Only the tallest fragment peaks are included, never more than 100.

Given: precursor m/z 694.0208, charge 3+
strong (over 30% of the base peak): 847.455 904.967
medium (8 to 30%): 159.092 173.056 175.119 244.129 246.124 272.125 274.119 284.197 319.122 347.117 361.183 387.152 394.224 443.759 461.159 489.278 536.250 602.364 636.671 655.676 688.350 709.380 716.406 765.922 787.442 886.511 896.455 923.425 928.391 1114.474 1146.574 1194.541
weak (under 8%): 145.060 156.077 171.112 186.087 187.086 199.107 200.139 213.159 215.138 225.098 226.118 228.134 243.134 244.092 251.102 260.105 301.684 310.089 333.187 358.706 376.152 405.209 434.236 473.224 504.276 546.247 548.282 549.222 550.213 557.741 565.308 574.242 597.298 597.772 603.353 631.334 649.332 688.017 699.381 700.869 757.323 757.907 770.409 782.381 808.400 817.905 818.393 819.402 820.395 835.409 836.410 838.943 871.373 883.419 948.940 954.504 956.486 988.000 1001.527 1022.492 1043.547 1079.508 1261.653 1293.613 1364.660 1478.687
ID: DGVDYIRPYDVANLKGER, probability 0.99
Chemical formula: C91H142N26O30 | Calculated mass: 2079.0385 Da | Source protein: Proteasome subunit beta (NEMVEDRAFT_v1g127396, A7SQB6) | Organism: Nematostella vectensis | Order taken from the database: P8-Y9, G16-E17
Marked peaks: a2 145.060, internal VA 171.112, b2 173.056, y1 175.119, internal AN 186.087, internal NL-CO 200.139, internal NL 228.134, a3 244.129, b3 272.125, y5++ 301.684, y6++ 358.706, y3 361.183, internal PYD 376.152, b4 387.152, y7++ 394.224, y8++ 443.759, y4 489.278, internal DYIR 548.282, b5 550.213, b10++ 597.772, y5 602.364, y11++ 631.334, y16+++ 636.671, y17+++ 655.676, prec-H2O+++ 688.017, prec-NH3+++ 688.350, y6-NH3 699.381, y12-NH3++ 700.869, y12++ 709.380, y6 716.406, y13++ 765.922, y7-NH3 770.409, y7 787.442, b7 819.402, y14-NH3++ 838.943, y14++ 847.455, y8 886.511, y15-NH3++ 896.455, y15++ 904.967, y16++ 954.504, y9 1001.527, b9 1079.508, b10 1194.541, y11 1261.653, b11 1293.613, b12 1364.660, b13 1478.687
Likely interfering peptide: TPSNKPAMSAEQWIMGSNK (3+, m/z 693.00): b2 199.107, y4 405.209, y5 536.250, y6 649.332, y7 835.409

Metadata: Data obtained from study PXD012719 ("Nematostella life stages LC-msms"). The material is from Nematostella vectensis. For digestion, trypsin was used. Precursors were fragmented using HCD; instrument: Q Exactive.